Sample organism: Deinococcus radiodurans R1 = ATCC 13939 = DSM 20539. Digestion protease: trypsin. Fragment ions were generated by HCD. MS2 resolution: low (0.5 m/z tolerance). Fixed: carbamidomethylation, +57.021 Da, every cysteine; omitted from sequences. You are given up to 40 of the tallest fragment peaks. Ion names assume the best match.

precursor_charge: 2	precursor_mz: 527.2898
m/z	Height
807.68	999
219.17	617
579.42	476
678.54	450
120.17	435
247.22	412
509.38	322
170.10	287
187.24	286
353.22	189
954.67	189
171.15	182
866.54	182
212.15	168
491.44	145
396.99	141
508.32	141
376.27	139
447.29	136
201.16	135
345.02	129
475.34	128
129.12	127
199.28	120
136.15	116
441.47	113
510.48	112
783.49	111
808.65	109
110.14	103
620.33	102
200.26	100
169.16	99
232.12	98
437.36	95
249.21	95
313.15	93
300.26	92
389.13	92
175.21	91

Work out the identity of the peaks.
120.17 = imm(F), 136.15 = imm(Y), 175.21 = y1, 219.17 = a2, 247.22 = b2, 376.27 = b3, 437.36 = y3, 475.34 = b4, 508.32 = y4, 579.42 = y5, 678.54 = y6, 807.68 = y7, 808.65 = y7 iso1, 954.67 = y8

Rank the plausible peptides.
1. VFEVAAVYR | 99%

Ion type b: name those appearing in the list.
b2, b3 and b4.

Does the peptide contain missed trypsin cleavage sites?
Zero.

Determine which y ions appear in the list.
y1, y3, y4, y5, y6, y7 and y8.

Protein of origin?
Aspartate--tRNA(Asp/Asn) ligase (aspS2, Q9RVH4), residues 198 to 206.